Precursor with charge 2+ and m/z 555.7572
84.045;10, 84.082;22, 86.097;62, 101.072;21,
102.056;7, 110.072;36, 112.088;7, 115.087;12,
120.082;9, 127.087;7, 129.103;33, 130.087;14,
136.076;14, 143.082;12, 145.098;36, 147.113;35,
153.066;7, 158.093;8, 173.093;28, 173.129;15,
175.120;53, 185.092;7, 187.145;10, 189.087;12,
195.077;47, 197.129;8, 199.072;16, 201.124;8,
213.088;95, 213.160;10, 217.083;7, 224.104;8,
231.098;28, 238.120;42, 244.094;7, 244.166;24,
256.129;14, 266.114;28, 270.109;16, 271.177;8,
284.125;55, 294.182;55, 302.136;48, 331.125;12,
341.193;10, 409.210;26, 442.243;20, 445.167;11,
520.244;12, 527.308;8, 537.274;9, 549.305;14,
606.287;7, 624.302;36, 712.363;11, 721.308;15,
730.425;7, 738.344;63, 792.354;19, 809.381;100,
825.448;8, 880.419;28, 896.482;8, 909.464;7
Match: (ac)-STAANSQDFK
ID confidence: 99%
Competing matches: n/a
Mods: acetylation on the N-terminus | Molecular formula: C46H71N13O19 | Precursor mass error: +0.8 ppm | Bonds covered: 8 of 9 | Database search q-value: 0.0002 | Protein's organism: Streptomyces rimosus | Precursor neutral mass: 1109.500 Da
Peaks accounted for: y1 = 147.11; y2 = 294.18; y3 = 409.21; y4 = 537.27; y5 = 624.30; y6 = 738.34; y7 = 809.38; y8 = 880.42; b2 = 231.10; b3 = 302.14; y1-H2O = 129.10; y1-NH3 = 130.09; y4-NH3 = 520.24; y5-H2O = 606.29; y7-NH3 = 792.35; b2-H2O = 213.09; b3-H2O = 284.13; a1 = 102.06; internal AA-CO = 115.09; internal AA = 143.08; internal TA-CO = 145.10; internal TA = 173.09; internal QD = 244.09; internal SQD = 331.13; internal NSQD = 445.17; immonium Q-NH3 = 84.05; immonium K-NH3 = 84.08; immonium Q = 101.07; immonium F = 120.08

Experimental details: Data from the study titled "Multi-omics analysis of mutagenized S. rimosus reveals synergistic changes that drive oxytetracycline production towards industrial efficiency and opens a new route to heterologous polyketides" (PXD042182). The analysed material came from Streptomyces rimosus subsp. rimosus. Sample details: material: cells. The sample was digested using trypsin. Source instrument: Q Exactive HF. Fragment peaks have been charge-reduced to 1+ wherever their charge could be determined.